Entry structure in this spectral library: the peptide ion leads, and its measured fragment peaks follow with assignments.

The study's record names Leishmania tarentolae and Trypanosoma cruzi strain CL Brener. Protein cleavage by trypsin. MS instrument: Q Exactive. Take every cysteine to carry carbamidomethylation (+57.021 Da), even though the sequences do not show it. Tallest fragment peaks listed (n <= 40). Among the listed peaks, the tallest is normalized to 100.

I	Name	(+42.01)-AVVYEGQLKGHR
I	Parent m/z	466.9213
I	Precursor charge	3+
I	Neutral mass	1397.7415
96.93 [9] | 105.03 [73] | 136.08 [14] imm Y | 162.97 [11] | 171.15 [14] |
175.12 [9] y1 | 178.05 [19] | 191.04 [8] | 205.96 [10] | 210.03 [24] |
213.12 [22] b2 | 219.03 [100] | 235.14 [8] | 236.04 [15] | 258.07 [17] |
263.09 [13] | 265.96 [11] | 293.11 [5] | 299.00 [15] | 300.00 [20] |
308.81 [12] | 317.01 [57] | 318.01 [75] | 318.79 [24] | 332.81 [31] |
334.81 [9] | 336.80 [30] | 340.90 [8] | 350.82 [25] | 369.20 [12] y3 |
398.23 [11] y7²⁺ | 421.08 [5] | 456.75 [12] | 462.75 [14] y8²⁺ | 497.29 [9] y4 |
544.29 [50] b10²⁺ | 593.82 [13] y10²⁺ | 610.38 [5] y5 | 795.46 [14] y7 | 924.50 [10] y8
Confidence: 99%

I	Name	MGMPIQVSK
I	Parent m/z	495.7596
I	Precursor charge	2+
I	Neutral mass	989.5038
70.07 [10] imm P | 71.09 [25] | 72.08 [4] imm V | 85.01 [9] | 85.10 [14] |
86.10 [12] imm L/I | 104.05 [100] imm M | 105.03 [14] | 161.07 [4] a2 | 178.05 [4] |
183.15 [4] | 189.07 [42] b2 | 205.96 [9] | 210.03 [35] | 220.93 [11] |
247.06 [11] | 254.02 [7] | 264.87 [14] | 265.96 [9] | 282.89 [9] |
318.79 [12] | 320.95 [37] | 333.21 [8] y3 | 336.21 [21] y6²⁺ | 336.80 [19] |
339.20 [15] internal-PIQ | 353.81 [4] | 363.79 [4] | 379.09 [4] | 379.81 [4] |
381.80 [10] | 389.93 [8] | 425.74 [7] | 438.27 [10] internal-PIQV | 453.73 [9] |
461.27 [12] y4 | 477.83 [11] | 574.36 [7] y5 | 671.41 [61] y6 | 859.47 [11] y8
Confidence: 99%